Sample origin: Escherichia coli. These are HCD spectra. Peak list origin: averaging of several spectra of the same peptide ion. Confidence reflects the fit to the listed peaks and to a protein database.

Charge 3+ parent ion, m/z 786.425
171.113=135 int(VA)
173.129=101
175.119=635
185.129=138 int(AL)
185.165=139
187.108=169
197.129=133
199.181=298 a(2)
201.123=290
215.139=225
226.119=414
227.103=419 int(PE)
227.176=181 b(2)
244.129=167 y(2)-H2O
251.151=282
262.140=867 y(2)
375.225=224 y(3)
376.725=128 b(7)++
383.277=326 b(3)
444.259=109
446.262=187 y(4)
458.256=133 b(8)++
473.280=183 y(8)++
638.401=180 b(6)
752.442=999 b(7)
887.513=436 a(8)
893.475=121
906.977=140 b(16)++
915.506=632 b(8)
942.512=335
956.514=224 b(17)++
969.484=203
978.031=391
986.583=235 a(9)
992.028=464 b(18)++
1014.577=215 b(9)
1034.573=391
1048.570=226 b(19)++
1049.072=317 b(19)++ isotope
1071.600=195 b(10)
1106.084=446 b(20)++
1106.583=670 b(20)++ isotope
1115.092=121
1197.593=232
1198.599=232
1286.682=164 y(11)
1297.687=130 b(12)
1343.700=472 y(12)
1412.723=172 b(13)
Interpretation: IIRPSANYVGPEDRPFVALDK
Confidence in the match: 0.99
Molecular formula: C107H169N29O31 | Theoretical neutral mass: 2356.2539 Da | Explained intensity: 68%